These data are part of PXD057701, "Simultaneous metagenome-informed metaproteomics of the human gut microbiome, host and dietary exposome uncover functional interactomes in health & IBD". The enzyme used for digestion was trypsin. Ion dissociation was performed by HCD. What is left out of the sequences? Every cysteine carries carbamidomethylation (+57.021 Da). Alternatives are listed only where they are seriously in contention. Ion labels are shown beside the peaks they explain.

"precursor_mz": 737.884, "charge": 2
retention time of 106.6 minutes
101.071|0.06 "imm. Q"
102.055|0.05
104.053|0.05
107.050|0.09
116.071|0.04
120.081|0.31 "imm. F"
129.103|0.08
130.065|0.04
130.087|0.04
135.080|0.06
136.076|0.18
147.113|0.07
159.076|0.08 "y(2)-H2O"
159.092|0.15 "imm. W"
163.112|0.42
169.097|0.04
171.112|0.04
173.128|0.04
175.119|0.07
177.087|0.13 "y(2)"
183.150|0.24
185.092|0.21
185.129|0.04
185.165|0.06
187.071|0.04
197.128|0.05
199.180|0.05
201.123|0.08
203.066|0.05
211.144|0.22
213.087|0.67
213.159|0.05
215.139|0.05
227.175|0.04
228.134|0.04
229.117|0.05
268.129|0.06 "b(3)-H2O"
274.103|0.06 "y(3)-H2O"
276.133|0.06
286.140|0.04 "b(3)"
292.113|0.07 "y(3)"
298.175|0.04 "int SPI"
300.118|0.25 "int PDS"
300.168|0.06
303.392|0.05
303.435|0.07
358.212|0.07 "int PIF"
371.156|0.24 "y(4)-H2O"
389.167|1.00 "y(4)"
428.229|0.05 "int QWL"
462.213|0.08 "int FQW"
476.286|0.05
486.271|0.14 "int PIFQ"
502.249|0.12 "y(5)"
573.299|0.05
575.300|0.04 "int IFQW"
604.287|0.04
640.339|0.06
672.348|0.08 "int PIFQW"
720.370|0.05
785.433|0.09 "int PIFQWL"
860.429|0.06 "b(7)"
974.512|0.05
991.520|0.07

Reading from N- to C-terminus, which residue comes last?
Alanine (A)

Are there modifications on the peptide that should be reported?
No, there is none to report.

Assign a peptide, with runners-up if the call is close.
{"TSPIFQWLIPDSA": 0.99}

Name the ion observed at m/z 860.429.
mz=860.429; ion=b(7); description=the first 7 residues (TSPIFQW), charge 1+

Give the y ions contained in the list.
y2, y3, y4 and y5.

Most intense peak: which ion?
The peak at m/z 389.167 is the ion y(4), which here means the last 4 residues (PDSA), charge 1+.

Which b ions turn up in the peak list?
b3 and b7.